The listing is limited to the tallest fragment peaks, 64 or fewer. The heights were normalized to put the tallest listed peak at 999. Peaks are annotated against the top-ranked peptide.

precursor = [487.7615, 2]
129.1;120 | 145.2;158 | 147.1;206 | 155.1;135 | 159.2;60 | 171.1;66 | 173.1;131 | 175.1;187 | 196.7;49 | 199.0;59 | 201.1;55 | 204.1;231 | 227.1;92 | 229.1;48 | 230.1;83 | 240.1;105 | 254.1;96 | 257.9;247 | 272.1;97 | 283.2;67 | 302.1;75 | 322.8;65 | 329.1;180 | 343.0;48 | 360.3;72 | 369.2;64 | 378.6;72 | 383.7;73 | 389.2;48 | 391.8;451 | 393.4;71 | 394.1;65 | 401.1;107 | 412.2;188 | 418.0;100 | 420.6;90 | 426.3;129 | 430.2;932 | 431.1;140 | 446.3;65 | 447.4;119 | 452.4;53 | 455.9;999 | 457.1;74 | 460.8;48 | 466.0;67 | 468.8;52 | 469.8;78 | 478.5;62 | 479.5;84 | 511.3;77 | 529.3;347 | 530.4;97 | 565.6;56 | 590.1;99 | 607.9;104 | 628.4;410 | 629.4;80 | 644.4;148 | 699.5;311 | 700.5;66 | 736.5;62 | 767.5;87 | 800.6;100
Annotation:
mz,ion
204.1,y2+
430.2,y4+
529.3,y5+
628.4,y6+
699.5,y7+
800.6,y8+
175.1,b2+
446.3,b5+
129.1,y1-H2O+
412.2,y4-H2O+
511.3,y5-H2O+
391.8,y8-H2O++
329.1,b4-H2O+
147.1,y1+ or a2+
431.1,y4+ M+1
530.4,y5+ M+1
629.4,y6+ M+1
700.5,y7+ M+1
Hits:
1. SSTAVVPEGK - very high
Modified residues: none
Molecular formula: C41H71N11O16
Cleavages seen: 6 of 9
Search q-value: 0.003
Precursor neutral mass: 973.508 Da
Order not shown by the fragments: P7-E8, G9-K10

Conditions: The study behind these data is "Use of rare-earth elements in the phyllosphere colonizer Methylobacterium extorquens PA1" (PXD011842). This one is from Methylorubrum extorquens PA1. Proteolysis was carried out with trypsin. Which instrument and fragmentation? Orbitrap Fusion and HCD. Fragment tolerance: 0.5 m/z.